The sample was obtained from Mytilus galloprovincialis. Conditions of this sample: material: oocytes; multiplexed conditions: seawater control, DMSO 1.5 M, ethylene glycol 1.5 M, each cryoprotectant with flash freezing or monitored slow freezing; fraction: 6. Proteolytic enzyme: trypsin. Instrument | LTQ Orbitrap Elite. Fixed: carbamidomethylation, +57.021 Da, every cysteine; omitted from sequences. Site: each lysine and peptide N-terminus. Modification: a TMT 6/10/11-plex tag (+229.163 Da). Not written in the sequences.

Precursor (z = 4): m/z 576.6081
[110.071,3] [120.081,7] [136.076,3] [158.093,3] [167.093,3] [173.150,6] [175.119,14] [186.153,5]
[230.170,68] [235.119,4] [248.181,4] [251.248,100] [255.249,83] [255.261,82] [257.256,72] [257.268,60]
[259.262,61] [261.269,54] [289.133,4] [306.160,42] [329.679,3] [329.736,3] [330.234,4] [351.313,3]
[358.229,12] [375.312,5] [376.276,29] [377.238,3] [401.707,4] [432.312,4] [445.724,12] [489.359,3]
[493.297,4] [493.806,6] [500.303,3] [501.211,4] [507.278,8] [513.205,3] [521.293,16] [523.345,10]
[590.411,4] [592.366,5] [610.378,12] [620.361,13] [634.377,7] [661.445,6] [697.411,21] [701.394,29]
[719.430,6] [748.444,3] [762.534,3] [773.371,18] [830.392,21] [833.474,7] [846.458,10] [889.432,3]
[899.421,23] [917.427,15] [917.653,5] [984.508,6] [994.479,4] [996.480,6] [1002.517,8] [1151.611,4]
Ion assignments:
m/z 376.28: y1+
m/z 917.65: y4+
m/z 329.74: b2++
m/z 493.81: b5++
m/z 230.17: intact tag
Hits:
1. KAVNDGLDDALKK (90%)
Chemical formula: C91[13C]16H183N21[15N]4O29
Monoisotopic mass: 2302.4032 Da
Precursor error: +0.1 ppm
Intensity explained: 11%
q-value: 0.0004
Protein match: Tetraspanin (MGAL_10B025636, A0A8B6CPR0)
Neutral mass: 2302.403 Da
Order taken from the database: K1-A2, V3-D5, G6-D9, A10-K12
Looks chimeric with: YNLVNPHATIK [z=3] - y2+ 489.36, b2+ 507.28, y3+ 590.41, b3+ 620.36, y4+ 661.45, b4+ 719.43, b5+ 833.47